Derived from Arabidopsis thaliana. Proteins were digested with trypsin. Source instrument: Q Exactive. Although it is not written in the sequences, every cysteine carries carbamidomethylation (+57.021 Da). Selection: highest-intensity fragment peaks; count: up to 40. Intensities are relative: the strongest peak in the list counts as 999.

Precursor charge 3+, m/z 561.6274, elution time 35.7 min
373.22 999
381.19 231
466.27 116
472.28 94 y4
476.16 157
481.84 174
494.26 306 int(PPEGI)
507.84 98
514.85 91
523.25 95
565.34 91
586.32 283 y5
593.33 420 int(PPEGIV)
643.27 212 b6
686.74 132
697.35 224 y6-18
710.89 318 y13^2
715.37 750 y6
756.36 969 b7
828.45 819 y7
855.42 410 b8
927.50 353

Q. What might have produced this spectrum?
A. FDPPEGIVIENVPEK
Assignment confidence: 0.99

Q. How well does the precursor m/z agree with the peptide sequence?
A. That is an error of +2.4 ppm, since the calculated m/z is 561.6260.

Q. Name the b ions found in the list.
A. b6, b7 and b8.

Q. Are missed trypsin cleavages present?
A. Count: 0.

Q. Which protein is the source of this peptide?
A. L-ascorbate peroxidase T, chloroplastic (APXT, Q42593), residues 343 to 357 (other genes whose proteins hold it: 6).